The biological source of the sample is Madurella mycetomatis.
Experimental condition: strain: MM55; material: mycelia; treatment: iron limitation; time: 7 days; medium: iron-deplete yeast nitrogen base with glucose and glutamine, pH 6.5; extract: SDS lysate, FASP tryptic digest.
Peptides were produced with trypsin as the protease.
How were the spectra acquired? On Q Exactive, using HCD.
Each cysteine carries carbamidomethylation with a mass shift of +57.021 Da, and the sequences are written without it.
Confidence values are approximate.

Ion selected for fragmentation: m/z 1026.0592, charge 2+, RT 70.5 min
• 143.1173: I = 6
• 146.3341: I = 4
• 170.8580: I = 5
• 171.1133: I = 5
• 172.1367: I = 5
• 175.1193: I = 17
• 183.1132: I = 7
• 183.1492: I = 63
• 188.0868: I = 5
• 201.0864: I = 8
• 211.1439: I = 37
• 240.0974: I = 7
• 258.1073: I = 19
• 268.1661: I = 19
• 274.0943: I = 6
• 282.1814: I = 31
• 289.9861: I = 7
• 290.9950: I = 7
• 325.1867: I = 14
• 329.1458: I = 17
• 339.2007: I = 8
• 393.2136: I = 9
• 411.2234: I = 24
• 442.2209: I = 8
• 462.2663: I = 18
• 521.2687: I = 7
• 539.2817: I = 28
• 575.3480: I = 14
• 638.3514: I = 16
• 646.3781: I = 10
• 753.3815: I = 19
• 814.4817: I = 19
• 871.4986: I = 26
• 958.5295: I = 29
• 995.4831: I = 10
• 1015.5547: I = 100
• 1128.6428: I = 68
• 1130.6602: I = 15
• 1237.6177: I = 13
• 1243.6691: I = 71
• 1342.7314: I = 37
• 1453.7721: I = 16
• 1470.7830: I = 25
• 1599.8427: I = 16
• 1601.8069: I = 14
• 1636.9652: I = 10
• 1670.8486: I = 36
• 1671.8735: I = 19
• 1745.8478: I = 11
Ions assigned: y1 +R at 175.1193 | y4 +SSL at 462.2663 | y5 +L at 575.3480 | y6 +A at 646.3781 | y8 +PA at 814.4817 | y9 +G at 871.4986 | y10 +S at 958.5295 | y11 +G at 1015.5547 | y12 +I at 1128.6428 | y13 +D at 1243.6691 | y14 +V at 1342.7314 | y15 +Q at 1470.7830 | y16 +E at 1599.8427 | y17 +A at 1670.8486 | b2 +GI at 171.1133 | b3 +P at 268.1661 | b13 at 1237.6177 | y15-NH3 at 1453.7721 | a2 at 143.1173 | IP-CO internal at 183.1492 | AE internal at 201.0864 | IP internal at 211.1439 | EQ-H2O internal at 240.0974 | EQ internal at 258.1073 | PIA internal at 282.1814 | AEQ internal at 329.1458 | PIAE internal at 411.2234 | PIAEQ internal at 539.2817 | PIAEQV internal at 638.3514
Peptide matches:
1) GIPIAEQVDIGSGPAALSSLR [99%]
Chemical formula: C89H151N25O30
Cleavages seen: 16 of 20
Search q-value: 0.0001
Measured neutral mass: 2050.104 Da